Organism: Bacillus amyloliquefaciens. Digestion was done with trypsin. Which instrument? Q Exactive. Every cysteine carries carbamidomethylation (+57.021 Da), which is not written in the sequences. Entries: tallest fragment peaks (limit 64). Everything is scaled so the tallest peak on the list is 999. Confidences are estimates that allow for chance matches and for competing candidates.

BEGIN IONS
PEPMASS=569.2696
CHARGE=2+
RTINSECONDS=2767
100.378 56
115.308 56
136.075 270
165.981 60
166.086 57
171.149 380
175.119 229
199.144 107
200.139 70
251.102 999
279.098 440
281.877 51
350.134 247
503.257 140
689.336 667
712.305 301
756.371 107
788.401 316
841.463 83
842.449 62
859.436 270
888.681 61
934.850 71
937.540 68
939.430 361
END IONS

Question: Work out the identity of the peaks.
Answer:
* 136.08 = imm(Y)
* 175.12 = y1
* 251.10 = a2
* 279.10 = b2
* 350.13 = b3
* 503.26 = y4
* 689.34 = y5
* 788.40 = y6
* 859.44 = y7

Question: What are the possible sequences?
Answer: {"DYAVWQAER": "99%"}

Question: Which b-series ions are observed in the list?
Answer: b2 and b3.

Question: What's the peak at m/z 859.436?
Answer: It is y7 at m/z 859.436: the last 7 residues (AVWQAER), charge 1+.

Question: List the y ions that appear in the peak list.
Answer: y1, y4, y5, y6 and y7.

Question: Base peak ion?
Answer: The ion a2 accounts for m/z 251.102: the first 2 residues (DY), charge 1+, minus CO.